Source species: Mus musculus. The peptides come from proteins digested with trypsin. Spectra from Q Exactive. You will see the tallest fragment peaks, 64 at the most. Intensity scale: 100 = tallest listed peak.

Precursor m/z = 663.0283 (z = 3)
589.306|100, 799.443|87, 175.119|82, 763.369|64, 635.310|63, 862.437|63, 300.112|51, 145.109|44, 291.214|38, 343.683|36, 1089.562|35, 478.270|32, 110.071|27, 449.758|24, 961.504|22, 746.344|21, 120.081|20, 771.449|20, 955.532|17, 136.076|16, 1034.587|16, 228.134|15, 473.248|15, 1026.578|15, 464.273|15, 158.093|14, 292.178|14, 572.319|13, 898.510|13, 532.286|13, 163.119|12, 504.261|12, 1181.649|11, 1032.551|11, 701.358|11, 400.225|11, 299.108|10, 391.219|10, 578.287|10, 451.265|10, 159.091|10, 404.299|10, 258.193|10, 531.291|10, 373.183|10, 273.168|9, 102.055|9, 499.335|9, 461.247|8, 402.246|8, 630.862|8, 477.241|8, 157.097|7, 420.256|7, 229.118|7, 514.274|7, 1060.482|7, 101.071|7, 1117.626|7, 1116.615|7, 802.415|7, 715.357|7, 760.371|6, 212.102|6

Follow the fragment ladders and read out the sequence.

The precursor ion (m/z 663.0283, charge 3+) has a neutral mass of 1986.063 Da.

The y ions, taken from the C-terminus, build up from water plus a proton (19.018):
y1 175.119: +156.101 = R
y? 477.241: +302.122 = a gap, not read here
y? 578.287: +101.046 = T
y? 635.310: +57.023 = G
y? 763.369: +128.059 = Q
y? 862.437: +99.068 = V
y? 961.504: +99.067 = V
y? 1032.551: +71.047 = A
y? 1089.562: +57.011 = G
Gap from the last y ion to MH+: 897.51 = a gap, not read here

The b series goes from the N-terminus, and its starting value is a proton (1.007):
b1 273.168: +272.161 = Q with the terminal +144.10
b3 461.247: +188.079 = a gap (could be G + M, or S + T, in either order)
b4 532.286: +71.039 = A
b5 589.306: +57.020 = G
b7 799.443: +210.137 = a gap (could be L/I + P, in either order)
b8 898.510: +99.067 = V
b9 955.532: +57.022 = G
b10 1026.578: +71.046 = A

So far the sequence reads [iTRAQ4plex]-Q<188.079>AG<210.137>VGAVVQGT<302.122>R, with masses in place of the unread parts.

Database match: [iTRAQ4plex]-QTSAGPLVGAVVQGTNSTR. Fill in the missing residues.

TS weighs 188.080, for the gap of 188.079.
PL weighs 210.137, for the gap of 210.137.
NST weighs 302.123, for the gap of 302.122.
Calculated mass 1986.062 Da; observed 1986.063 Da.

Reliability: confident, 99%
Fragment annotation: 175.119 (y1+), 477.241 (y4+), 578.287 (y5+), 635.310 (y6+), 763.369 (y7+), 862.437 (y8+), 961.504 (y9+), 1032.551 (y10+), 1089.562 (y11+), 273.168 (b1+), 461.247 (b3+), 532.286 (b4+), 589.306 (b5+), 799.443 (b7+), 898.510 (b8+), 955.532 (b9+), 1026.578 (b10+), 158.093 (y1-NH3+), 746.344 (y7-NH3+), 373.183 (y7-H2O++), 514.274 (b4-H2O+), 771.449 (a7+), 157.097 (internal VG), 228.134 (internal VQ), 101.071 (imm(Q)), 145.109 (tag ion)